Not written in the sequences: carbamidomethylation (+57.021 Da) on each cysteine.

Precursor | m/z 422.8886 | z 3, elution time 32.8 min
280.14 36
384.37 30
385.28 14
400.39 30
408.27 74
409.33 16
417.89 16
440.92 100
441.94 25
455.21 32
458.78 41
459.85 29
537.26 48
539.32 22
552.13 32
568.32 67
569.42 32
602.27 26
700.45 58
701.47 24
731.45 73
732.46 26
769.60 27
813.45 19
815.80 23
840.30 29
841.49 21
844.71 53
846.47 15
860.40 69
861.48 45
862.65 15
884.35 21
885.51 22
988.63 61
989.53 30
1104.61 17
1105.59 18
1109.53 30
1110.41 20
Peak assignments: 384.37 z3, 455.21 z4, 568.32 z5, 731.45 z6, 860.40 z7, 988.63 z8, 552.13 z9²⁺, 280.14 c2, 408.27 c3, 537.26 c4, 700.45 c5, 813.45 c6, 884.35 c7, 1109.53 c9
Best match: M[Oxidation]DKEYLAKPR, 0.99
PTMs: oxidation on M1
Mass error: +0.1 ppm
Cleavages seen: 8 of 9
Observed mass: 1265.644 Da
Residues whose order the peaks leave open: K8-P9

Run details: Protease for the digest: trypsin. These are ETD spectra acquired on LTQ Orbitrap Velos. Expect fragment mass errors of up to 0.5 m/z.